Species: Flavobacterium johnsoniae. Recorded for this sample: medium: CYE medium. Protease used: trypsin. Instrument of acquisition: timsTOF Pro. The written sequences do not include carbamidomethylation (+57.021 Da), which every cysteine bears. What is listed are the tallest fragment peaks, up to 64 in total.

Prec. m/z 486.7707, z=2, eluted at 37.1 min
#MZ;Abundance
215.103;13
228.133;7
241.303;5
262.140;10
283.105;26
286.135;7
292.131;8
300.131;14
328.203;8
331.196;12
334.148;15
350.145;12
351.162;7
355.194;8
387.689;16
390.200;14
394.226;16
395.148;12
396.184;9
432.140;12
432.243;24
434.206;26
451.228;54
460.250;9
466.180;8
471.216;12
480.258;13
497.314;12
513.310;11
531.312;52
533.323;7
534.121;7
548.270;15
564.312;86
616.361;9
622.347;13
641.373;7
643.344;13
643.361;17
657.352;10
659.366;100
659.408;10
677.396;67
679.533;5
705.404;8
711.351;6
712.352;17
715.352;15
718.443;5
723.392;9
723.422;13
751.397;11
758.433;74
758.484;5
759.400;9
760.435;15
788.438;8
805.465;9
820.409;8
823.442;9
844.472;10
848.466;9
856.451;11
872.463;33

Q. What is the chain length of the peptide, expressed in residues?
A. A total of 9 residues.

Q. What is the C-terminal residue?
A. The residue is lysine (K).

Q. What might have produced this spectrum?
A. {"DVVQVGLDK": 0.99}

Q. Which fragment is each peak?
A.
ion	m/z
y2	262.140
y4	432.243
y5	531.312
y6	659.366
y7	758.433
b2	215.103
y5-18	513.310
y6-18	641.373

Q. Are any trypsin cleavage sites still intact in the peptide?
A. Zero.

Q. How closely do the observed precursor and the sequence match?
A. Against the calculated m/z of 486.7717, the error is -2.0 ppm.

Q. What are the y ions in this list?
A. y2, y4, y5, y6 and y7.